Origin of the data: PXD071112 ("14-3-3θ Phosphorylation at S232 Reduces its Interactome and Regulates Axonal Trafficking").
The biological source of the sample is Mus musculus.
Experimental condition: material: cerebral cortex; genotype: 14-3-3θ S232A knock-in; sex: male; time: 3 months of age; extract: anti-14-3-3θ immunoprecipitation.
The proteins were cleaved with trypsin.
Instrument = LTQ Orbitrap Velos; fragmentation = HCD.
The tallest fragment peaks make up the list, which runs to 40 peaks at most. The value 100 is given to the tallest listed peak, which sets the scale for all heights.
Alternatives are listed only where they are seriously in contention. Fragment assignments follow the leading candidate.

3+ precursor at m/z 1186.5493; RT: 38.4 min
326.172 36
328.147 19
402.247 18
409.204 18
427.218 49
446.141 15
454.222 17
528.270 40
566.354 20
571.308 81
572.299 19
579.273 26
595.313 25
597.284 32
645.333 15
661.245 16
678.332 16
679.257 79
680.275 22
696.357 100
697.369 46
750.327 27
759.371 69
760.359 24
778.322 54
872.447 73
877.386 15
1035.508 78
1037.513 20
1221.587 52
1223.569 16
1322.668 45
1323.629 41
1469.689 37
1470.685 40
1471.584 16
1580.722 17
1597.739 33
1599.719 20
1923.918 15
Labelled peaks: y3 +QVR 402.25, y5 +NE 645.33, y6 +N 759.37, y7 +I 872.45, y8 +Y 1035.51, y9 +W 1221.59, y10 +T 1322.67, y11 +F 1469.69, y12 +Q 1597.74, b3 +TPE 328.15, b4 +V 427.22, b5 +T 528.27, b6 +C(triox) 679.26, b7 +V 778.32, b8 +V 877.39, y12-NH3 1580.72, b4-H2O 409.20, b6-H2O 661.25, a7 750.33, internal PEV 326.17, y11 13C 1470.69
Candidates, best first:
1. TPEVTC(triox)VVVDVSQDDPEVQFTWYINNEQVR | 40%
Measured neutral mass: 3556.626 Da